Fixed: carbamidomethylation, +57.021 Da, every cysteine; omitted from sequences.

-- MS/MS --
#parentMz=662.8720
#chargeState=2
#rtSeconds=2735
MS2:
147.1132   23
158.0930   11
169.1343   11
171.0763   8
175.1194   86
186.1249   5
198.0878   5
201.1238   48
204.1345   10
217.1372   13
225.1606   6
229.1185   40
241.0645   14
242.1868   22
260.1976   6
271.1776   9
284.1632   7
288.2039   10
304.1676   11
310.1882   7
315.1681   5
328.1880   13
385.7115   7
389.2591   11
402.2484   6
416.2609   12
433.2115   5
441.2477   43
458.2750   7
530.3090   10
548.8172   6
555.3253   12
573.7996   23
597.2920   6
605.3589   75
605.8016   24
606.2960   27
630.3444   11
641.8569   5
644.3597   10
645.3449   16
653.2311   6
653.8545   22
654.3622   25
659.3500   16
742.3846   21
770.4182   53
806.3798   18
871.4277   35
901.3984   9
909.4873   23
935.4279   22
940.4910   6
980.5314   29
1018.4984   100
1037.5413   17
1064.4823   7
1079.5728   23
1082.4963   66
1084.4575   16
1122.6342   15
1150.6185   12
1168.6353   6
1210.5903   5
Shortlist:
  DIVARPQEQIR: 99%
PTMs: none; Formula: C56H97N19O18; Mass error: +2.7 ppm; Backbone bonds with an ion: 7 of 10; Source protein: Uncharacterized protein (101746276, A0A8R2AKH1); Position in protein: 268-278; Measured neutral mass: 1323.729 Da
Peak annotations:
ion	m/z
y1	175.12
y2	288.20
y3	416.26
y6	770.42
y6²⁺	385.71
y9²⁺	548.82
y10²⁺	605.36
b2	229.12
b3	328.19
b5	555.33
b8	909.49
b9	1037.54
b10	1150.62
y1-NH3	158.09
y2-NH3	271.18
y8-NH3	980.53
a2	201.12
a10	1122.63
precursor-NH3²⁺	654.36
Probable second peptide in the scan: IKFEM[Oxidation]EQNLR, charge 2, m/z 662.34; its peaks: b2 242.19, b3 389.26, y3 402.25, y4 530.31, y5 659.35, y6 806.38, y7 935.43, y8 1082.50, y9 1210.59

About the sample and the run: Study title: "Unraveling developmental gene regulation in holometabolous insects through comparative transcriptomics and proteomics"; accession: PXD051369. Material from Bombyx mori was analysed. Recorded for this sample: material: whole animal; time: pupa, day 3 post-pupation; stage: pupa. Proteolytic enzyme: trypsin. Acquisition: HCD on Orbitrap Exploris 480.